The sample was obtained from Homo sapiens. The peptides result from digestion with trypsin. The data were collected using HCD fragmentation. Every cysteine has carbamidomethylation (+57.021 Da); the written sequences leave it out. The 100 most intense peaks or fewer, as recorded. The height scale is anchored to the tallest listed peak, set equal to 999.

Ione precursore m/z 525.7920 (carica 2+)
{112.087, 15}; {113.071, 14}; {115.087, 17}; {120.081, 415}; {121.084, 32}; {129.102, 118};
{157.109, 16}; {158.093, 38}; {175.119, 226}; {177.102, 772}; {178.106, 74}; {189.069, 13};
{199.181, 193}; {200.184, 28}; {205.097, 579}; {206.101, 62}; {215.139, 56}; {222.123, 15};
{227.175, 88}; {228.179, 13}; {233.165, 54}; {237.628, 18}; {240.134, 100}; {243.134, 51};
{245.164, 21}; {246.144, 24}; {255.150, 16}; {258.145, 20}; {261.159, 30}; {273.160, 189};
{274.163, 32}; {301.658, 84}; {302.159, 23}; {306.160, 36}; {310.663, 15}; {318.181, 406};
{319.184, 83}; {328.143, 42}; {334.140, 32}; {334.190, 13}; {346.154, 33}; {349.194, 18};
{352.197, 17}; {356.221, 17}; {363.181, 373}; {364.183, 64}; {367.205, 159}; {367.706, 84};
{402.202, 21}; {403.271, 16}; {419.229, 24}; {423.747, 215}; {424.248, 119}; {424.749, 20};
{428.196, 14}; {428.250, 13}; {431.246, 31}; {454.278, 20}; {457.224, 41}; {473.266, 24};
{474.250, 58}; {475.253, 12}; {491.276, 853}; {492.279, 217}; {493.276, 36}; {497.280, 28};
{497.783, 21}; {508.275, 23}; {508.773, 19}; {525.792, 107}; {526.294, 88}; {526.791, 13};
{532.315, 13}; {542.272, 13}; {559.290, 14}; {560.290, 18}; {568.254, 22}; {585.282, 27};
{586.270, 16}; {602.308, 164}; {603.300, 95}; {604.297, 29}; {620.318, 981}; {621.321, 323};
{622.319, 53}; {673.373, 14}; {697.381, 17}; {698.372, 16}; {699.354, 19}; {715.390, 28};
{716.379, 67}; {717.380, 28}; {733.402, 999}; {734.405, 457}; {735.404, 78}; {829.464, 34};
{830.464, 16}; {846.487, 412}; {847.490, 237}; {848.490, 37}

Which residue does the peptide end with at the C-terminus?
The residue is arginine (R).

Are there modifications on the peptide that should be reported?
No modifications to list.

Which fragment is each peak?
175.119: y1+ +R; 306.160: y2+ +M; 363.181: y3+ +G; 491.276: y4+ +K; 246.144: y4++; 620.318: y5+ +E; 310.663: y5++; 733.402: y6+ +L; 367.205: y6++; 846.487: y7+ +L; 423.747: y7++; 497.280: y8++ +F; 205.097: b2+ +GF; 318.181: b3+ +L; 157.109: y1-H2O+; 158.093: y1-NH3+; 346.154: y3-NH3+; 473.266: y4-H2O+; 474.250: y4-NH3+; 237.628: y4-NH3++; 602.308: y5-H2O+; 301.658: y5-H2O++; 715.390: y6-H2O+; 716.379: y6-NH3+; 829.464: y7-NH3+; 177.102: a2+; 525.792: prec++; 189.069: internal GM; 199.181: internal LL-CO; 215.139: internal LE-CO; 227.175: internal LL; 233.165: internal FL-CO; 240.134: internal EK-H2O; 243.134: internal LE; 258.145: internal EK; 261.159: internal FL; 356.221: internal LLE; 428.250: internal LEKG; 112.087: immonium R-NH3; 120.081: immonium F; 121.084: immonium F 13C; 178.106: a2+ 13C; 200.184: internal LL-CO 13C; 206.101: b2+ 13C; 228.179: internal LL 13C; 302.159: y5-H2O++ 13C; 319.184: b3+ 13C; 364.183: y3+ 13C; 367.706: y6++ 13C; 424.248: y7++ 13C; 424.749: y7++ 13C2; 475.253: y4-NH3+ 13C; 492.279: y4+ 13C; 497.783: y8++ 13C; 526.294: prec++ 13C; 526.791: prec++ 13C2; 621.321: y5+ 13C; 622.319: y5+ 13C2; 717.380: y6-NH3+ 13C; 734.405: y6+ 13C; 735.404: y6+ 13C2; 830.464: y7-NH3+ 13C; 847.490: y7+ 13C; 848.490: y7+ 13C2

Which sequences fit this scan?
GFLLEKGMR
Assignment confidence: secure